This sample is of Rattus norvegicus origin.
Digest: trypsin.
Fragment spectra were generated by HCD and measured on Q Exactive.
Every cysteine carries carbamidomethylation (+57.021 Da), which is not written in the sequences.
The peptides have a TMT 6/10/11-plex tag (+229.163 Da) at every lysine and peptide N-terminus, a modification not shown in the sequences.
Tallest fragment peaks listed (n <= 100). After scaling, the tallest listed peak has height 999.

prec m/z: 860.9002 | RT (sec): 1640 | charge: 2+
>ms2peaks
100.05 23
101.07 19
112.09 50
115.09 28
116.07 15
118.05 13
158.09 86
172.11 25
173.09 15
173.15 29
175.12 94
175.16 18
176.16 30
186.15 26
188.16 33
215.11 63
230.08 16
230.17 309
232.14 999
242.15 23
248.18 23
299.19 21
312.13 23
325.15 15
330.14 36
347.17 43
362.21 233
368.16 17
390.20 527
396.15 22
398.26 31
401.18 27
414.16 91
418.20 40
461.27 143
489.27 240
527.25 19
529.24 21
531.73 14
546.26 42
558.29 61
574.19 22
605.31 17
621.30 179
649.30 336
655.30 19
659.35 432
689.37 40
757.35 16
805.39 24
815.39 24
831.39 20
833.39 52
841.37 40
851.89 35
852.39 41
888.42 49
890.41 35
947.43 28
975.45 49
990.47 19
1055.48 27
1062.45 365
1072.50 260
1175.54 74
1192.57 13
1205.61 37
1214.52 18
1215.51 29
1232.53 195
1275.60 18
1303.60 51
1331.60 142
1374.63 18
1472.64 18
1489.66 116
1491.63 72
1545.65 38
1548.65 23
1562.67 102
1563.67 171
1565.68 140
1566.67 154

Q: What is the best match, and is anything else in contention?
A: CVCPSGGDLQADGR
Estimated confidence: firm

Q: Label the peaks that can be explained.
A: immonium Q at 101.07; immonium R-NH3 at 112.09; y1-NH3 at 158.09; y1 at 175.12; y2-NH3 at 215.11; internal GGD at 230.08; tag ion at 230.17; y2 at 232.14; internal LQ at 242.15; y3-NH3 at 330.14; y3 at 347.17; a1 at 362.21; b1 at 390.20; y4-NH3 at 401.18; internal PSGGD at 414.16; y4 at 418.20; a2 at 461.27; b2 at 489.27; internal PSGGDL at 527.25; y5-NH3 at 529.24; y5 at 546.26; a3 at 621.30; b3 at 649.30; y6 at 659.35; y7-NH3 at 757.35; a5 at 805.39; y8 at 831.39; b5 at 833.39; precursor-H2O 2+ at 851.89; precursor-NH3 2+ at 852.39; y9 at 888.42; b6 at 890.41; b7 at 947.43; y10 at 975.45; y11-NH3 at 1055.48; b8 at 1062.45; y11 at 1072.50; b9 at 1175.54; y12-H2O at 1214.52; y12-NH3 at 1215.51; y12 at 1232.53; a10 at 1275.60; b10 at 1303.60; y13 at 1331.60; b11 at 1374.63; b12-NH3 at 1472.64; b12 at 1489.66

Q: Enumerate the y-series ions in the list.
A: y1, y2, y3, y4, y5, y6, y8, y9, y10, y11, y12 and y13.

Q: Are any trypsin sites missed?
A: It has none.